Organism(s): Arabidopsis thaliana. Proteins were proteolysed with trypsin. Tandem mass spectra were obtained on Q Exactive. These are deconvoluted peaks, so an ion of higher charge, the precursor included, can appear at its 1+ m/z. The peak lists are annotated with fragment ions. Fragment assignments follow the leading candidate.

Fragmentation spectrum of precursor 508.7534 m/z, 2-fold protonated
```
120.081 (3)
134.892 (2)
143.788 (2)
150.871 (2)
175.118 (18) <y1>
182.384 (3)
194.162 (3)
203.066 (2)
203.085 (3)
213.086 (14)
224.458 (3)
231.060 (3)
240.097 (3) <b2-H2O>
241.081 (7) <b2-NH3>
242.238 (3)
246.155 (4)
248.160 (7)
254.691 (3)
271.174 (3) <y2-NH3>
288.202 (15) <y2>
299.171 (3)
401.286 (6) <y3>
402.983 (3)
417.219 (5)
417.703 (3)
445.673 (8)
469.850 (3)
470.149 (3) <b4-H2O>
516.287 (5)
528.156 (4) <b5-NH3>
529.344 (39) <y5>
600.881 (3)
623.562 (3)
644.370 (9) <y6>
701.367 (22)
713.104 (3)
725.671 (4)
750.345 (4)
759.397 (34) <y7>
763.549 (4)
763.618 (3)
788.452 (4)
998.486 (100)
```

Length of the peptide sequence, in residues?
Residues: 9.

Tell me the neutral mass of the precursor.
With 1.00728 as the proton mass, (m/z − 1.00728) × 2 = 1015.492 Da.

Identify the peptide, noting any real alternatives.
QEDDGALLR (99%)

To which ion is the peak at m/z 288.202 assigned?
Peak at m/z 288.202, assigned y2: the last 2 residues (LR), charge 1+.

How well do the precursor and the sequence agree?
The deviation from the calculated m/z of 508.7540 is -1.2 ppm.

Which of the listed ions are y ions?
y1, y2, y3, y5, y6 and y7.

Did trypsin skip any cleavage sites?
It has none.